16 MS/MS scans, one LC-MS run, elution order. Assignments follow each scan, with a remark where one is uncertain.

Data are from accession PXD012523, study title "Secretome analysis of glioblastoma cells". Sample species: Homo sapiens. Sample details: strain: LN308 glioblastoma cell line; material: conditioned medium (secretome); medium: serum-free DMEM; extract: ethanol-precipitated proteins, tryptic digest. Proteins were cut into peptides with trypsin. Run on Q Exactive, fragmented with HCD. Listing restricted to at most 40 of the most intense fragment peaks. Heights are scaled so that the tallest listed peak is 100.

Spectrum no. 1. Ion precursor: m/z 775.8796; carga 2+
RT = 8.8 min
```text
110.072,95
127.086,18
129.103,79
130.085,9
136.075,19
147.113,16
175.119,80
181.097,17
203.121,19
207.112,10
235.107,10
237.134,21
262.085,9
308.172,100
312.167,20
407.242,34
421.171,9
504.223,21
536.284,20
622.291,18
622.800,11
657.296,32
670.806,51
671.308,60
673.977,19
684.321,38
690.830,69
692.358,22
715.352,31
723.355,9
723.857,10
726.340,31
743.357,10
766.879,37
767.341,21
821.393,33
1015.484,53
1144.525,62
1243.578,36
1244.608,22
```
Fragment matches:
175.119: y1 +R
692.358: y6
821.393: y7 +E
1015.484: y8 +H(cam)
1144.525: y9 +E
1243.578: y10 +V
690.830: y11++ +H
726.340: y12++ +A
308.172: b3 +VAH
407.242: b4 +V
536.284: b5 +E
766.879: precursor-H2O++
237.134: int(HV)
110.072: immonium H
Candidate: VAHVEH(cam)EETLSSR (prob. 75%) or another sequence or form (prob. 25%)

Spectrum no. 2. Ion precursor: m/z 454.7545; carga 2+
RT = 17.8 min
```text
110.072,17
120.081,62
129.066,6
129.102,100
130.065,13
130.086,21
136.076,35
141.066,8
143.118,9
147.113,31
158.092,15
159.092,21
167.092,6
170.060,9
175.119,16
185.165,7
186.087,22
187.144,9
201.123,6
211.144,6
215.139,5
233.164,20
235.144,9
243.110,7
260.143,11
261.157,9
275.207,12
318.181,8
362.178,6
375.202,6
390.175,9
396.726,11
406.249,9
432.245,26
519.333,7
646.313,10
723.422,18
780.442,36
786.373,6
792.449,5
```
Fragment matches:
147.113: y1 +K
275.207: y2 +K
406.249: y3 +M
519.333: y4 +L
723.422: y6 +GF
780.442: y7 +G
129.066: b1 +(cam)-A
186.087: b2 +G
243.110: b3 +G
390.175: b4 +F
129.102: y1-H2O
130.086: y1-NH3
158.092: a2
318.181: int(GFL)
375.202: int(GGFL)
120.081: immonium F
Candidate: (cam)-AGGFLMKK (prob. 85%) or another sequence or form (prob. 15%)
Elemental formula: C41H69N11O10S
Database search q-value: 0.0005

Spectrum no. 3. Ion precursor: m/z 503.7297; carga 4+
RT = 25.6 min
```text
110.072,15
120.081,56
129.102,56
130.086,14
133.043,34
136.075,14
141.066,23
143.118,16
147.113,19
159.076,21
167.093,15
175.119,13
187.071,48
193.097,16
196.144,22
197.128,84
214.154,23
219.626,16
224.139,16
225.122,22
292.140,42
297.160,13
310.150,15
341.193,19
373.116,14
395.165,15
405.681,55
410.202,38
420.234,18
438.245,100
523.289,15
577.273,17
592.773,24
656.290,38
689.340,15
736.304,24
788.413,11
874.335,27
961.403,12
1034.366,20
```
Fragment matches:
147.113: y1 +K
341.193: y2 +H(cam)
438.245: y3 +P
219.626: y3++
405.681: y6++ +PC(cam)D
656.290: y10++
736.304: y11++ +C(cam)
129.102: y1-H2O
130.086: y1-NH3
420.234: y3-H2O
224.139: b2-H2O
225.122: b2-NH3
410.202: b4-H2O
523.289: b5-H2O
592.773: b10-H2O++
214.154: a2
159.076: int(GE-CO)
187.071: int(GE)
292.140: int(PH(cam))
373.116: int(DPC(cam))
110.072: immonium H
133.043: immonium C(cam)
Candidate: QLGELC(cam)TERDPC(cam)DPH(cam)K (prob. 40%) or another sequence or form (prob. 60%)

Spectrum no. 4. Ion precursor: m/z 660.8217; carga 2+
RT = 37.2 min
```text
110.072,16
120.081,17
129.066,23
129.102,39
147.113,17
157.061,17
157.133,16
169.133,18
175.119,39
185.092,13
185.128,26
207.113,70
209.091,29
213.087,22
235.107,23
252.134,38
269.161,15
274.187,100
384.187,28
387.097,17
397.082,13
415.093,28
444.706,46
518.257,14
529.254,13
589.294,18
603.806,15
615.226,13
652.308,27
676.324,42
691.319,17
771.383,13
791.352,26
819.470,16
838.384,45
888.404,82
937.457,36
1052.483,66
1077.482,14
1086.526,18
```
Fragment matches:
175.119: y1 +R
274.187: y2 +V
691.319: y5 +QC(cam)E
838.384: y6 +F
937.457: y7 +V
1052.483: y8 +D
269.161: b2 +(+26)-NK
384.187: b3 +D
252.134: b2-NH3
652.308: precursor-NH3++
120.081: immonium F
Candidate: (+26)-NKDVFQC(cam)EVR (prob. 80%) or another sequence or form (prob. 20%)

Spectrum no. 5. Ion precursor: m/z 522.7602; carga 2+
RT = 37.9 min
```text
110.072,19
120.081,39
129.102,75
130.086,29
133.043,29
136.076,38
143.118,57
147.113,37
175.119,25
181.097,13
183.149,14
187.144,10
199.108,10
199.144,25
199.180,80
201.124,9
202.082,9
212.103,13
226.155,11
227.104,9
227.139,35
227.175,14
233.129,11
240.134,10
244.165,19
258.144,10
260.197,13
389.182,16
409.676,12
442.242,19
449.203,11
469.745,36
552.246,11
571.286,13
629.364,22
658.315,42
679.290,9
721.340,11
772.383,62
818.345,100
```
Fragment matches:
175.119: y1 +R
442.242: y4 +LN(-nh3)G
571.286: y5 +E
658.315: y6 +S
818.345: y7 +C(cam)
409.676: y7++
227.175: b2 +LI
199.180: a2
133.043: immonium C(cam)
Candidate: LIC(cam)SELN(-nh3)GR (prob. 70%) or another sequence or form (prob. 30%)

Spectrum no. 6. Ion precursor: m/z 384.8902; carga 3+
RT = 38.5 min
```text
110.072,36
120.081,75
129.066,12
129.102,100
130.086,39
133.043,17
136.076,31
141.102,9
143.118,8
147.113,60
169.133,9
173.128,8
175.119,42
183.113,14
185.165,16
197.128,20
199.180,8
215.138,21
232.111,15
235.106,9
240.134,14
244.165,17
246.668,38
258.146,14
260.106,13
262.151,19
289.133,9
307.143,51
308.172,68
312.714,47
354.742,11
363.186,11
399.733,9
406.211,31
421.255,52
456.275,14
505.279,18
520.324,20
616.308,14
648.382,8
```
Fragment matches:
147.113: y1 +K
307.143: y2 +C(cam)
406.211: y3 +V
505.279: y4 +V
308.172: b2 +(cam)-LH
421.255: b3 +I
520.324: b4 +V
648.382: b5 +Q
129.102: y1-H2O
130.086: y1-NH3
289.133: y2-H2O
616.308: y5-NH3
143.118: a1
110.072: immonium H
133.043: immonium C(cam)
Candidate: (cam)-LHIVQVVC(cam)K (prob. 55%) or LH(cam)IVQVVC(cam)K (prob. 15%) or another sequence or form (prob. 30%)
Localization is not certain.

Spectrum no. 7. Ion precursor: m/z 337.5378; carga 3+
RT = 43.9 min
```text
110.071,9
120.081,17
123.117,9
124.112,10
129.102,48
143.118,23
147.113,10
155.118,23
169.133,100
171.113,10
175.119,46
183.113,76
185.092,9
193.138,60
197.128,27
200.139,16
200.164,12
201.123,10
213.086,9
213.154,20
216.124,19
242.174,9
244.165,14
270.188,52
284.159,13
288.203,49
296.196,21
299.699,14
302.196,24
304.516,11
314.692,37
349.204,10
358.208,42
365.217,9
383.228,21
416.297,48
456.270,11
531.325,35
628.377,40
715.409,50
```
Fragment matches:
175.119: y1 +R
288.203: y2 +L
416.297: y3 +K
531.325: y4 +D
628.377: y5 +P
314.692: y5++
715.409: y6 +S
358.208: y6++
183.113: b2 +(+26)-VG
296.196: b3 +I
383.228: b4 +S
200.139: y3-NH3++
349.204: y6-H2O++
365.217: b4-H2O
155.118: a2
143.118: int(GI-CO)
171.113: int(GI)
185.092: int(SP)
201.123: int(IS)
213.086: int(PD)
Candidate: (+26)-VGISPDKLR (prob. 80%) or another sequence or form (prob. 20%)

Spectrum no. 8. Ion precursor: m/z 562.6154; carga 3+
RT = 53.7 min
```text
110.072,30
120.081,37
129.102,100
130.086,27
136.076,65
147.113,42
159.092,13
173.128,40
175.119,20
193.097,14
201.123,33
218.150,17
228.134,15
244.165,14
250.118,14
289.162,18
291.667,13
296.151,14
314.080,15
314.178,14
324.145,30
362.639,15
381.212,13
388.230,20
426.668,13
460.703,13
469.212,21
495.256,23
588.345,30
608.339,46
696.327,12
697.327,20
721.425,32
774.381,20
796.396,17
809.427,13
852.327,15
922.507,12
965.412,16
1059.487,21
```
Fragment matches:
147.113: y1 +K
218.150: y2 +A
381.212: y3 +Y
495.256: y4 +N
608.339: y5 +L
721.425: y6 +L
362.639: b6++
852.327: b7 +Q
426.668: b7++
965.412: b8 +L
129.102: y1-H2O
130.086: y1-NH3
201.123: y2-NH3
228.134: int(LN)
110.072: immonium H
136.076: immonium Y
Candidate: C(pyrocam)KAEHDQLLLNYAK (prob. 65%) or another sequence or form (prob. 35%)

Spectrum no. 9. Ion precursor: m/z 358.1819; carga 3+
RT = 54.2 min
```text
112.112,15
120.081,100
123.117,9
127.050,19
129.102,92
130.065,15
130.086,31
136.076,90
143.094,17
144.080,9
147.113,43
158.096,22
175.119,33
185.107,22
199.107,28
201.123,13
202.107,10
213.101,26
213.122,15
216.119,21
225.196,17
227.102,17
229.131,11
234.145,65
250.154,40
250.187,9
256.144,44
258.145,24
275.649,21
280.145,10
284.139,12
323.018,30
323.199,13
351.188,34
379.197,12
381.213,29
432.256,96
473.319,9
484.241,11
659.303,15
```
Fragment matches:
147.113: y1 +K
234.145: y2 +S
381.213: y3 +F
659.303: y5 +DY
129.102: y1-H2O
130.086: y1-NH3
199.107: b3-NH3++
258.145: a2
120.081: immonium F
136.076: immonium Y
Candidate: (cam)-DLKDYFSK (prob. 45%) or DLK(cam)DYFSK (prob. 20%) or another sequence or form (prob. 35%)
Localization is not certain.

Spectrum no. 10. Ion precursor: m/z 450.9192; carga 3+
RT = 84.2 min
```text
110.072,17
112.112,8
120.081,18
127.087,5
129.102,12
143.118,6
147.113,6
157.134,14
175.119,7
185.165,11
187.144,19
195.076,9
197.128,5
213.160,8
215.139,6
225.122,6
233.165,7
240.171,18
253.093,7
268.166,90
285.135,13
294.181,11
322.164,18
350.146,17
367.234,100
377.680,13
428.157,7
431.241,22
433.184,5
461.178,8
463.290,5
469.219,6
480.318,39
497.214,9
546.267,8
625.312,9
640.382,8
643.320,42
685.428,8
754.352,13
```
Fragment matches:
147.113: y1 +K
294.181: y2 +F
431.241: y3 +H
546.267: y4 +D
643.320: y5 +P
322.164: y5++
268.166: b2 +(+26)-IQ
367.234: b3 +V
480.318: b4 +L
129.102: y1-H2O
625.312: y5-H2O
754.352: y6-H2O
377.680: y6-H2O++
463.290: b4-NH3
112.112: a1
240.171: a2
185.165: int(VL-CO)
213.160: int(VL)
253.093: int(DH)
285.135: int(HF)
350.146: int(PDH)
497.214: int(PDHF)
110.072: immonium H
120.081: immonium F
Candidate: (+26)-IQVLVEPDHFK (prob. 90%)
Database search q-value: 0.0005

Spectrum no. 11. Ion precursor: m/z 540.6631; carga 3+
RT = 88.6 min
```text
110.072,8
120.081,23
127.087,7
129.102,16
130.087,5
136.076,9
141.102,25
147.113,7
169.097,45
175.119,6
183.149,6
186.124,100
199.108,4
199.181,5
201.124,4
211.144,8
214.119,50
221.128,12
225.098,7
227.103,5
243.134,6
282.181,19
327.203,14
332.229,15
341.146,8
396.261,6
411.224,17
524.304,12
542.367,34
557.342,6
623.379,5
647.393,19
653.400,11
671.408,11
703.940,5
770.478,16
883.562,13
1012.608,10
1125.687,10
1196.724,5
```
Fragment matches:
147.113: y1 +K
332.229: y2 +K(cam)
542.367: y4 +PI
671.408: y5 +E
770.478: y6 +V
883.562: y7 +L
1012.608: y8 +E
1125.687: y9 +L
1196.724: y10 +A
647.393: y11++ +P
703.940: y12++ +I
214.119: b2 +NV
327.203: b3 +I
129.102: y1-H2O
130.087: y1-NH3
653.400: y5-H2O
186.124: a2
141.102: int(PA-CO)
169.097: int(PA)
183.149: int(IP-CO)
199.108: int(EP-CO)
211.144: int(IP)
227.103: int(EP)
243.134: int(LE)
282.181: int(IPA)
396.261: int(PIK(cam))
411.224: int(PALE)
524.304: int(PALEL)
623.379: int(PALELV)
Candidate: NVIPALELVEPIK(cam)K (prob. 90%)
Elemental formula: C75H130N18O21
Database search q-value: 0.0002

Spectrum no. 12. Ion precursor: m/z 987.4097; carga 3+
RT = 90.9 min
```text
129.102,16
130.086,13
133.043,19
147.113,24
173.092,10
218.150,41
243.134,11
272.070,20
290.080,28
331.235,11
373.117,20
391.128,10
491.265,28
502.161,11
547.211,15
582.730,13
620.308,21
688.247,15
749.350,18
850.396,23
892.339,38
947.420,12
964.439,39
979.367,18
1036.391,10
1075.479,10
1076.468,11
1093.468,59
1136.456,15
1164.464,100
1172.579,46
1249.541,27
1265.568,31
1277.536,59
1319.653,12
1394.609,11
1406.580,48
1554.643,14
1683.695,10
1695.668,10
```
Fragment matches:
147.113: y1 +K
218.150: y2 +A
331.235: y3 +I
491.265: y4 +C(cam)
620.308: y5 +E
749.350: y6 +E
850.396: y7 +T
964.439: y8 +N
1265.568: y11 +TAE
1394.609: y12 +E
1554.643: y13 +C(cam)
1683.695: y14 +E
688.247: b5
892.339: b7 +GF
979.367: b8 +S
1036.391: b9 +G
547.211: b10++ +G
582.730: b11++ +A
1277.536: b12 +I
1406.580: b13 +E
129.102: y1-H2O
130.086: y1-NH3
947.420: y8-NH3
1075.479: y9-H2O
1249.541: a12
173.092: int(TA)
243.134: int(IE)
272.070: int(EC(cam)-H2O)
290.080: int(EC(cam))
373.117: int(C(cam)ET-H2O)
391.128: int(C(cam)ET)
133.043: immonium C(cam)
Candidate: C(pyrocam)DRWSGFSGGAIEC(cam)ETAENTEEC(cam)IAK (prob. 70%) or another sequence or form (prob. 30%)

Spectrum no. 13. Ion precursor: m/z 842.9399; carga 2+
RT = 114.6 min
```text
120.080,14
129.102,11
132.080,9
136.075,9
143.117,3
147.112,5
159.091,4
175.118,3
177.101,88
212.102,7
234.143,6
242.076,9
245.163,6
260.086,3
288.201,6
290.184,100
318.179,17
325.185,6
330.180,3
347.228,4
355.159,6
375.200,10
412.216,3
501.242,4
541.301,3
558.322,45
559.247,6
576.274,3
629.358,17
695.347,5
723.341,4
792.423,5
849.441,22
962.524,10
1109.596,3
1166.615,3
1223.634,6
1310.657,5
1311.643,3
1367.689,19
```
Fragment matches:
147.112: y1 +K
234.143: y2 +S
347.228: y3 +L
558.322: y5 +PN
629.358: y6 +A
792.423: y7 +Y
849.441: y8 +G
962.524: y9 +I
1109.596: y10 +F
1166.615: y11 +G
1223.634: y12 +G
1310.657: y13 +S
1367.689: y14 +G
318.179: b2 +(cam)-FL
375.200: b3 +G
576.274: b6 +SGG
723.341: b7 +F
129.102: y1-H2O
501.242: b5-H2O
177.101: a1
290.184: a2
695.347: a7
212.102: int(PN)
325.185: int(PNL)
412.216: int(PNLS)
120.080: immonium F
136.075: immonium Y
Candidate: (cam)-FLGSGGFIGYAPNLSK (prob. 65%) or another sequence or form (prob. 35%)

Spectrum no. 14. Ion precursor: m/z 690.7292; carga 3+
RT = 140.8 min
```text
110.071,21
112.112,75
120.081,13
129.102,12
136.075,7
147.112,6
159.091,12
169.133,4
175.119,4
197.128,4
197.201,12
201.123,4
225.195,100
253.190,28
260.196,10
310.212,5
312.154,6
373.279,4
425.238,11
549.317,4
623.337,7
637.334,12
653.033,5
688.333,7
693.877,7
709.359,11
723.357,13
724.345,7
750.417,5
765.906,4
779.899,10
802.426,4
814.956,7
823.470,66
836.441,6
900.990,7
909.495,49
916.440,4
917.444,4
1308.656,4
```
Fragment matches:
147.112: y1 +K
260.196: y2 +L
373.279: y3 +I
823.470: y14++
909.495: y16++ +GD
253.190: b2 +(+26)-IL
310.212: b3 +G
425.238: b4 +D
129.102: y1-H2O
814.956: y14-NH3++
112.112: a1
225.195: a2
110.071: immonium H
Candidate: (+26)-ILGDPEALRDLLNNHILK (prob. 35%) or another sequence or form (prob. 65%)

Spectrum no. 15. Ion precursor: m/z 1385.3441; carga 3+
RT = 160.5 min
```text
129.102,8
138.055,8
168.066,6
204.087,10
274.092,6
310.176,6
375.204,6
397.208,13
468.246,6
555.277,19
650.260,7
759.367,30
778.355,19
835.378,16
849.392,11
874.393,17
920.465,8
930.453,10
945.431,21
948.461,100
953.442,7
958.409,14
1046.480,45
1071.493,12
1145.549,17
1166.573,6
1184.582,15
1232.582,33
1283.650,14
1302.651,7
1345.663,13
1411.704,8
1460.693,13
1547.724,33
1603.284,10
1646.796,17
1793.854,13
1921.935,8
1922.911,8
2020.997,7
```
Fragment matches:
310.176: y2 +YK
397.208: y3 +S
468.246: y4 +A
555.277: y5 +S
759.367: y7 +GF
874.393: y8 +D
945.431: y9 +A
1046.480: y10 +T
1145.549: y11 +V
1232.582: y12 +S
1345.663: y13 +L
1460.693: y14 +D
1547.724: y15 +S
1646.796: y16 +V
1793.854: y17 +F
1921.935: y18 +Q
2020.997: y19 +V
778.355: b7
849.392: b8 +A
948.461: b9 +V
1302.651: b13
953.442: b19++
129.102: y1-H2O
930.453: b9-H2O
920.465: a9
375.204: int(VQF)
Candidate: LGKFC(cam)GDAVPGSISSEGNELLVQFVSDLSVTADGFSASYK isolated at M+2 (prob. 98%)
Elemental formula: C183H283N45O63S
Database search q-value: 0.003

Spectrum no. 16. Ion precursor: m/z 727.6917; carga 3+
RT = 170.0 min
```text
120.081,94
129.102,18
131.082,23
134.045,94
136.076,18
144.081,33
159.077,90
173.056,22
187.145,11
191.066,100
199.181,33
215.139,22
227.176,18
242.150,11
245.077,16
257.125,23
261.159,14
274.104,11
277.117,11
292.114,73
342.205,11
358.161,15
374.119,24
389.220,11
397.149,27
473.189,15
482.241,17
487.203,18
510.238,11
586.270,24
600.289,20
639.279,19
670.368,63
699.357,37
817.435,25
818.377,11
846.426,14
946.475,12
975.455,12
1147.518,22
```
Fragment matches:
134.045: y1 +D
191.066: y2 +G
292.114: y3 +T
227.176: b2 +IL
342.205: b3 +D
600.289: b5 +EE
699.357: b6 +V
846.426: b7 +F
1147.518: b10 +EGD
173.056: y2-H2O
274.104: y3-H2O
199.181: a2
131.082: int(TG-CO)
159.077: int(TG)
187.145: int(IT-CO)
215.139: int(IT)
242.150: int(IQ)
245.077: int(DE)
257.125: int(QQ)
261.159: int(FL)
277.117: int(FE)
358.161: int(LDE)
374.119: int(DEE)
389.220: int(QFL)
473.189: int(DEEV)
487.203: int(LDEE)
120.081: immonium F
Candidate: ILDEEVFEGDIQQFLITGD (prob. 99%)
Elemental formula: C98H149N21O35
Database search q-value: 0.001
Termini: one end was not made by the enzyme